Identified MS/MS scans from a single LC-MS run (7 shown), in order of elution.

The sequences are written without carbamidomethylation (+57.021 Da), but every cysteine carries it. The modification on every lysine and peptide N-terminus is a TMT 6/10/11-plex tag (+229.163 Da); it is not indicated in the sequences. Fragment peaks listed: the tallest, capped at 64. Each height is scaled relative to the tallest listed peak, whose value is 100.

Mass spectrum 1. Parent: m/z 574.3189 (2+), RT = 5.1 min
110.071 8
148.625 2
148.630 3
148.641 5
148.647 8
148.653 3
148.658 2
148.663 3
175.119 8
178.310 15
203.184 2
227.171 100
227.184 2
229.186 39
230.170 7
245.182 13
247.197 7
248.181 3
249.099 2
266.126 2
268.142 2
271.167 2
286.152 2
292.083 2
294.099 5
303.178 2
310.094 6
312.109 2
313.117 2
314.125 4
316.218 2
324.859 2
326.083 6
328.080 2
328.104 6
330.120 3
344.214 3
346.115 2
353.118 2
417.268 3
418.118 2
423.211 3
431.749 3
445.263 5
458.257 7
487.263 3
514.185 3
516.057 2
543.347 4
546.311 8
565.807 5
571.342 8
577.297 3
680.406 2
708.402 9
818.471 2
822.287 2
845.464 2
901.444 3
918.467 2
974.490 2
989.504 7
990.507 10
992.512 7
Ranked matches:
1) NNIHHQR [99%]
Formula: C45[13C]4H79N18[15N]O13
Bonds covered: 6 of 6
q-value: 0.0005
Peak assignments:
110.071 8 H immonium
148.625 2 ?
148.630 3 ?
148.641 5 ?
148.647 8 ?
148.653 3 ?
148.658 2 ?
148.663 3 ?
175.119 8 y1
178.310 15 ?
203.184 2 ?
227.171 100 ?
227.184 2 ?
229.186 39 ?
230.170 7 intact tag
245.182 13 ?
247.197 7 ?
248.181 3 ?
249.099 2 ?
266.126 2 ?
268.142 2 ?
271.167 2 ?
286.152 2 y2-NH3
292.083 2 ?
294.099 5 ?
303.178 2 y2
310.094 6 ?
312.109 2 ?
313.117 2 ?
314.125 4 ?
316.218 2 a1
324.859 2 ?
326.083 6 ?
328.080 2 ?
328.104 6 ?
330.120 3 ?
344.214 3 b1
346.115 2 ?
353.118 2 ?
417.268 3 ?
418.118 2 ?
423.211 3 y3-NH3
431.749 3 ?
445.263 5 ?
458.257 7 b2
487.263 3 b6++
514.185 3 ?
516.057 2 ?
543.347 4 a3
546.311 8 ?
565.807 5 prec-NH3++
571.342 8 b3
577.297 3 y4
680.406 2 a4
708.402 9 b4
818.471 2 ?
822.287 2 ?
845.464 2 b5
901.444 3 ?
918.467 2 ?
974.490 2 ?
989.504 7 ?
990.507 10 ?
992.512 7 ?

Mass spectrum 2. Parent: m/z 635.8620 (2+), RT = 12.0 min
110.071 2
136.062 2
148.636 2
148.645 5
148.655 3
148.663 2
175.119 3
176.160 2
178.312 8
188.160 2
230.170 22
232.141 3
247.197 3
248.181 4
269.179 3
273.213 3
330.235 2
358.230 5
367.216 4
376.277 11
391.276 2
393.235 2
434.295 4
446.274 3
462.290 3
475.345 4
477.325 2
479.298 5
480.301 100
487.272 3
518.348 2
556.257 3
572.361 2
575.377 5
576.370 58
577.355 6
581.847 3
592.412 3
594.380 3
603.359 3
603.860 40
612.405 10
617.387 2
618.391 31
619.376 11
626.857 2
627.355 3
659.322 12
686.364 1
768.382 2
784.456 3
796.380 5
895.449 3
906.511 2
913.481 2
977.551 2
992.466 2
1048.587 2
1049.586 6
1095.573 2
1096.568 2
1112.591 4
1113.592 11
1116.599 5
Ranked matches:
1) QEGDHVK [90%]
Formula: C49[13C]8H93N13[15N]2O17
Bonds covered: 5 of 6
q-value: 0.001
Peak assignments:
110.071 2 H immonium
136.062 2 ?
148.636 2 ?
148.645 5 ?
148.655 3 ?
148.663 2 ?
175.119 3 ?
176.160 2 ?
178.312 8 ?
188.160 2 ?
230.170 22 intact tag
232.141 3 ?
247.197 3 ?
248.181 4 ?
269.179 3 ?
273.213 3 ?
330.235 2 a1
358.230 5 b1
367.216 4 ?
376.277 11 y1
391.276 2 ?
393.235 2 ?
434.295 4 ?
446.274 3 ?
462.290 3 ?
475.345 4 y2
477.325 2 ?
479.298 5 ?
480.301 100 ?
487.272 3 b2
518.348 2 ?
556.257 3 ?
572.361 2 ?
575.377 5 ?
576.370 58 ?
577.355 6 ?
581.847 3 ?
592.412 3 ?
594.380 3 ?
603.359 3 ?
603.860 40 ?
612.405 10 y3
617.387 2 ?
618.391 31 ?
619.376 11 ?
626.857 2 prec-H2O++
627.355 3 prec-NH3++
659.322 12 b4
686.364 1 ?
768.382 2 a5
784.456 3 y5
796.380 5 b5
895.449 3 b6
906.511 2 ?
913.481 2 ?
977.551 2 ?
992.466 2 ?
1048.587 2 ?
1049.586 6 ?
1095.573 2 ?
1096.568 2 ?
1112.591 4 ?
1113.592 11 ?
1116.599 5 ?

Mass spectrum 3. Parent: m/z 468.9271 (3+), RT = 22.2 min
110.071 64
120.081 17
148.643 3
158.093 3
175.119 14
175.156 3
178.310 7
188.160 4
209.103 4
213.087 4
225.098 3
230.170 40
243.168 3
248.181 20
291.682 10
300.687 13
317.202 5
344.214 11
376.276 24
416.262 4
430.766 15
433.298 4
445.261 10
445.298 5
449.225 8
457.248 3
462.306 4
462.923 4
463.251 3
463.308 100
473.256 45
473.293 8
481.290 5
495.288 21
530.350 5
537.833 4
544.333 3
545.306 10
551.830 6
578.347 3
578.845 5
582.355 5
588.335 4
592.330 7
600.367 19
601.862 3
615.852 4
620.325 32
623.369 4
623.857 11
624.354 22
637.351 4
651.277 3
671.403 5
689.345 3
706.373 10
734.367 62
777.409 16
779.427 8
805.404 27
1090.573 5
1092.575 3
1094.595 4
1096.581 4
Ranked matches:
1) NEFNAHSK [99%]
Formula: C56[13C]8H99N15[15N]2O18
Bonds covered: 7 of 7
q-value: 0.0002
Peak assignments:
110.071 64 H immonium
120.081 17 F immonium
148.643 3 ?
158.093 3 ?
175.119 14 ?
175.156 3 ?
178.310 7 ?
188.160 4 ?
209.103 4 internal-AH
213.087 4 ?
225.098 3 internal-HS
230.170 40 intact tag
243.168 3 ?
248.181 20 ?
291.682 10 y3-H2O++
300.687 13 y3++
317.202 5 ?
344.214 11 b1
376.276 24 y1
416.262 4 ?
430.766 15 ?
433.298 4 ?
445.261 10 a2
445.298 5 y2-H2O
449.225 8 ?
457.248 3 ?
462.306 4 ?
462.923 4 prec-H2O+++
463.251 3 prec-NH3+++
463.308 100 y2
473.256 45 b2
473.293 8 ?
481.290 5 ?
495.288 21 ?
530.350 5 ?
537.833 4 ?
544.333 3 ?
545.306 10 ?
551.830 6 ?
578.347 3 ?
578.845 5 ?
582.355 5 y3-H2O
588.335 4 ?
592.330 7 a3
600.367 19 y3
601.862 3 ?
615.852 4 ?
620.325 32 b3
623.369 4 ?
623.857 11 ?
624.354 22 ?
637.351 4 ?
651.277 3 ?
671.403 5 y4
689.345 3 ?
706.373 10 a4
734.367 62 b4
777.409 16 a5
779.427 8 ?
805.404 27 b5
1090.573 5 ?
1092.575 3 ?
1094.595 4 ?
1096.581 4 ?

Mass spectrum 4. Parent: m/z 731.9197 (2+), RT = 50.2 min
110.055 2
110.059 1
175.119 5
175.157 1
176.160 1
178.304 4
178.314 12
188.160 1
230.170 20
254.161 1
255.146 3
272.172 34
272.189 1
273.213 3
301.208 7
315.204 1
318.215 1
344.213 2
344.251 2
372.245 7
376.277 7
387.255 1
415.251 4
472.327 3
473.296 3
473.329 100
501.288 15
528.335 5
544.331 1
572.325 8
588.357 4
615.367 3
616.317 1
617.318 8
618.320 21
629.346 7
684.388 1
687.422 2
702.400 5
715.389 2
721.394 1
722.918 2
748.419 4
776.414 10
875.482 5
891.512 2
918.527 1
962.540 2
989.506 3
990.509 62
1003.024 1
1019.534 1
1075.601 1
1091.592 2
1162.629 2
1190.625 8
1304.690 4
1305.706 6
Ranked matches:
1) AAEAGFVDPK [99%]
Formula: C61[13C]8H109N13[15N]2O19
Bonds covered: 9 of 9
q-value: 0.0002
Peak assignments:
110.055 2 ?
110.059 1 ?
175.119 5 ?
175.157 1 ?
176.160 1 ?
178.304 4 ?
178.314 12 ?
188.160 1 ?
230.170 20 intact tag
254.161 1 ?
255.146 3 ?
272.172 34 ?
272.189 1 ?
273.213 3 a1
301.208 7 b1
315.204 1 ?
318.215 1 ?
344.213 2 ?
344.251 2 a2
372.245 7 b2
376.277 7 y1
387.255 1 ?
415.251 4 ?
472.327 3 ?
473.296 3 a3
473.329 100 y2
501.288 15 b3
528.335 5 ?
544.331 1 a4
572.325 8 b4
588.357 4 y3
615.367 3 ?
616.317 1 ?
617.318 8 ?
618.320 21 ?
629.346 7 b5
684.388 1 ?
687.422 2 y4
702.400 5 ?
715.389 2 ?
721.394 1 ?
722.918 2 prec-H2O++
748.419 4 a6
776.414 10 b6
875.482 5 b7
891.512 2 y6
918.527 1 ?
962.540 2 ?
989.506 3 ?
990.509 62 b8
1003.024 1 ?
1019.534 1 ?
1075.601 1 ?
1091.592 2 y8
1162.629 2 y9
1190.625 8 ?
1304.690 4 ?
1305.706 6 ?

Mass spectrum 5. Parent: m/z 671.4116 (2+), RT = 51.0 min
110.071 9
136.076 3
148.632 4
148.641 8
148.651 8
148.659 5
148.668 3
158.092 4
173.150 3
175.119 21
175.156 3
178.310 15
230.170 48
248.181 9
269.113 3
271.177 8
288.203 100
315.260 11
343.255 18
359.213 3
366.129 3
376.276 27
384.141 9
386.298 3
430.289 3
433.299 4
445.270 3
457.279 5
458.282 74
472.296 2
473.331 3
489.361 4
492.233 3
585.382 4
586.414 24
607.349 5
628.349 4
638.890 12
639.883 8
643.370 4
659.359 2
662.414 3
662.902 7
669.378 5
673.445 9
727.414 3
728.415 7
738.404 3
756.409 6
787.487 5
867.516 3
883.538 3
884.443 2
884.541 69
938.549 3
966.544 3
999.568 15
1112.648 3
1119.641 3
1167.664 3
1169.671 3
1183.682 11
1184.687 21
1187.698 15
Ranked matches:
1) IDPNSPLK [99%]
Formula: C55[13C]8H106N12[15N]2O17
Bonds covered: 7 of 7
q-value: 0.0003
Peak assignments:
110.071 9 ?
136.076 3 ?
148.632 4 ?
148.641 8 ?
148.651 8 ?
148.659 5 ?
148.668 3 ?
158.092 4 ?
173.150 3 ?
175.119 21 ?
175.156 3 ?
178.310 15 ?
230.170 48 intact tag
248.181 9 ?
269.113 3 ?
271.177 8 ?
288.203 100 ?
315.260 11 a1
343.255 18 b1
359.213 3 ?
366.129 3 ?
376.276 27 y1
384.141 9 ?
386.298 3 ?
430.289 3 a2
433.299 4 ?
445.270 3 ?
457.279 5 ?
458.282 74 b2
472.296 2 ?
473.331 3 ?
489.361 4 y2
492.233 3 ?
585.382 4 ?
586.414 24 y3
607.349 5 ?
628.349 4 ?
638.890 12 ?
639.883 8 ?
643.370 4 ?
659.359 2 ?
662.414 3 ?
662.902 7 prec-NH3++
669.378 5 b4
673.445 9 y4
727.414 3 ?
728.415 7 a5
738.404 3 b5-H2O
756.409 6 b5
787.487 5 y5
867.516 3 y6-NH3
883.538 3 ?
884.443 2 ?
884.541 69 y6
938.549 3 a7
966.544 3 b7
999.568 15 y7
1112.648 3 ?
1119.641 3 ?
1167.664 3 ?
1169.671 3 ?
1183.682 11 ?
1184.687 21 ?
1187.698 15 ?

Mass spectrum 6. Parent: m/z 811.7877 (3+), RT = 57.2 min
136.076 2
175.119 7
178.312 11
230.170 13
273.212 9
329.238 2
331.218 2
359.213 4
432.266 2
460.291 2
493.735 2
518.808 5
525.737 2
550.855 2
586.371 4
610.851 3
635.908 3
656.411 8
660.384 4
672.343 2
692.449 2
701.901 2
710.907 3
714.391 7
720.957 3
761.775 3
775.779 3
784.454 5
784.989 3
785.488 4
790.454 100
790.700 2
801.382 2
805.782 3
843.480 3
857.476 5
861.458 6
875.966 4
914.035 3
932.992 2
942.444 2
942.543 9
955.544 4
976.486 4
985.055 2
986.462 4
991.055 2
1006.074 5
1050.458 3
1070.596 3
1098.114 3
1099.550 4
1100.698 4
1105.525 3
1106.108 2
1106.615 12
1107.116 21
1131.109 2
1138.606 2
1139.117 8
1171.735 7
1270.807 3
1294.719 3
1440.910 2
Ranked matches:
1) ETM[Oxidation]EEQGLVASKPVAITR [99%]
Formula: C99[13C]8H183N25[15N]2O34S
Bonds covered: 11 of 17
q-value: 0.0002
Peak assignments:
136.076 2 ?
175.119 7 y1
178.312 11 ?
230.170 13 intact tag
273.212 9 ?
329.238 2 ?
331.218 2 a1
359.213 4 b1
432.266 2 a2
460.291 2 y4
493.735 2 ?
518.808 5 ?
525.737 2 ?
550.855 2 y8++
586.371 4 y9++
610.851 3 ?
635.908 3 y10++
656.411 8 y6
660.384 4 ?
672.343 2 b4-CH4SO
692.449 2 y11++
701.901 2 ?
710.907 3 ?
714.391 7 ?
720.957 3 y12++
761.775 3 ?
775.779 3 ?
784.454 5 ?
784.989 3 y13++
785.488 4 y13++ iso1
790.454 100 prec-CH4SO+++
790.700 2 ?
801.382 2 b5-CH4SO
805.782 3 prec-H2O+++
843.480 3 ?
857.476 5 ?
861.458 6 ?
875.966 4 ?
914.035 3 y15++
932.992 2 ?
942.444 2 ?
942.543 9 ?
955.544 4 ?
976.486 4 ?
985.055 2 ?
986.462 4 b7-CH4SO
991.055 2 ?
1006.074 5 ?
1050.458 3 b7
1070.596 3 b16-H2O++
1098.114 3 ?
1099.550 4 b8-CH4SO
1100.698 4 y8
1105.525 3 ?
1106.108 2 ?
1106.615 12 ?
1107.116 21 ?
1131.109 2 ?
1138.606 2 ?
1139.117 8 ?
1171.735 7 y9
1270.807 3 y10
1294.719 3 ?
1440.910 2 y12
Probably co-isolated: SSSTSKPSVTQSDNNYEDFPNSQIR/4 at m/z 812.41, with 714.39 y6, 861.46 y7, 976.49 y8, 1105.53 y9

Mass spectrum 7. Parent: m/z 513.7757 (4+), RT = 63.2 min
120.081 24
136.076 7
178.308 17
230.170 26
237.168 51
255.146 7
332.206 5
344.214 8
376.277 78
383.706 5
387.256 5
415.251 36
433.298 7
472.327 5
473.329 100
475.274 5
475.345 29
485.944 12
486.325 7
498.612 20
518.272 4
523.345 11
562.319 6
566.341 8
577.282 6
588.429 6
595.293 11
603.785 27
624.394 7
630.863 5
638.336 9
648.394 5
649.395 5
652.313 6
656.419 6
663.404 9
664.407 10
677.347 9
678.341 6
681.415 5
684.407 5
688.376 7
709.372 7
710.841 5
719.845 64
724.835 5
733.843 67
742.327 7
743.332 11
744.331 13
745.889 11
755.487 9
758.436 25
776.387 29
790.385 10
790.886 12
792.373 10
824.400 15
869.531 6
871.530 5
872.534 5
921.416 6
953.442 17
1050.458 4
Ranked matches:
1) NAFDDEERPYLPK [99%]
Formula: C87[13C]8H144N20[15N]2O28
Bonds covered: 12 of 12
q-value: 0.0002
Peak assignments:
120.081 24 F immonium
136.076 7 Y immonium
178.308 17 ?
230.170 26 intact tag
237.168 51 y2++
255.146 7 ?
332.206 5 ?
344.214 8 b1
376.277 78 y1
383.706 5 ?
387.256 5 a2
415.251 36 b2
433.298 7 ?
472.327 5 ?
473.329 100 y2
475.274 5 ?
475.345 29 ?
485.944 12 ?
486.325 7 ?
498.612 20 ?
518.272 4 ?
523.345 11 ?
562.319 6 b3
566.341 8 y7++
577.282 6 ?
588.429 6 ?
595.293 11 ?
603.785 27 b8++
624.394 7 ?
630.863 5 y8++
638.336 9 ?
648.394 5 ?
649.395 5 ?
652.313 6 b9++
656.419 6 ?
663.404 9 ?
664.407 10 ?
677.347 9 b4
678.341 6 ?
681.415 5 ?
684.407 5 ?
688.376 7 y9++
709.372 7 ?
710.841 5 ?
719.845 64 ?
724.835 5 b10-H2O++
733.843 67 b10++
742.327 7 ?
743.332 11 ?
744.331 13 ?
745.889 11 y10++
755.487 9 ?
758.436 25 ?
776.387 29 ?
790.385 10 b11++
790.886 12 b11++ iso1
792.373 10 b5
824.400 15 ?
869.531 6 ?
871.530 5 ?
872.534 5 ?
921.416 6 b6
953.442 17 ?
1050.458 4 b7
Probably co-isolated: YDSM[Oxidation]LGTFK/3 at m/z 512.61, with 523.35 y2, 595.29 b3, 624.39 y3, 681.42 y4, 742.33 b4

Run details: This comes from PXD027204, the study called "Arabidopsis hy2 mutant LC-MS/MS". The sample was obtained from Arabidopsis thaliana. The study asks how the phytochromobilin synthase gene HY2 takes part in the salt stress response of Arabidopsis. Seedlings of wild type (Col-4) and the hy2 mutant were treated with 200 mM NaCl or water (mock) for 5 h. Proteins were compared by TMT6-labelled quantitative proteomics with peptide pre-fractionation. Sample conditions: strain: Col-4; material: seedlings; genotype: wild type; medium: half-strength Murashige and Skoog, 1% sucrose, agar; fraction: 5. The digestion used trypsin. Measured on Orbitrap Fusion Lumos (HCD).